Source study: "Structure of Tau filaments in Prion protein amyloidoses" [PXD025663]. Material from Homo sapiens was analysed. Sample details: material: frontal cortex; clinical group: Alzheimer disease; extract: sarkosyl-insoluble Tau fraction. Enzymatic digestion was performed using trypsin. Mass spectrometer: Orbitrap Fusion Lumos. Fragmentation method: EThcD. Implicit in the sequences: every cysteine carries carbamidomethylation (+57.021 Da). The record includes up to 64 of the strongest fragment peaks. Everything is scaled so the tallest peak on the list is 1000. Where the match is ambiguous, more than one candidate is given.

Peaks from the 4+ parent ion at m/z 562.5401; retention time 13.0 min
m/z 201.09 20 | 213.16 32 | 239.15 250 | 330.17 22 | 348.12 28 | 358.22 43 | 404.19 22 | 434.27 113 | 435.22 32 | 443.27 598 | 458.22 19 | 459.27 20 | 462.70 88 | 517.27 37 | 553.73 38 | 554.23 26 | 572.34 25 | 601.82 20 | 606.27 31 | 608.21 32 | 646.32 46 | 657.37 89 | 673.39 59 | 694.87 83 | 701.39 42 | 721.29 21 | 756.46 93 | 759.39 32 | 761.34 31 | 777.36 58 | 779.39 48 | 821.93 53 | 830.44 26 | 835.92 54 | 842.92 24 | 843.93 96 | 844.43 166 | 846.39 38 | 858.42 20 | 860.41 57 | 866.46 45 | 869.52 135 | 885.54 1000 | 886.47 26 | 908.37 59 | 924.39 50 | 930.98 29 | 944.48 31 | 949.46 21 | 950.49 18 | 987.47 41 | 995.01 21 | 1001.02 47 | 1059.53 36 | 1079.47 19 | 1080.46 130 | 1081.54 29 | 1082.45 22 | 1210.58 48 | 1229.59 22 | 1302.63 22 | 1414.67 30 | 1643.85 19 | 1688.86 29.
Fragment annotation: [(694.87, "c12^2"), (860.41, "z7"), (1001.02, "z17^2"), (866.46, "c15^2"), (1059.53, "c18^2"), (759.39, "c13^2"), (606.27, "c5"), (930.98, "c16^2"), (886.47, "z15^2"), (949.46, "c8"), (995.01, "c17^2"), (601.82, "y10^2"), (858.42, "y7-H2O"), (950.49, "z16^2")]
Sequence: TETQEKNTLPTKETIEQEK 90%
Modified residues: none | Molecular formula: C94H159N25O38 | Theoretical neutral mass: 2246.1278 Da | Share of listed intensity explained: 11% | Bonds covered: 12 of 18 | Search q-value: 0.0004 | Taxon: Homo sapiens
Looks chimeric with: AEMM[+15.9949]ELNDR (2+, m/z 562.74): b2 201.09, y3 404.19, y4 517.27, b5 608.21, y5 646.32, b6 721.29, y7 924.39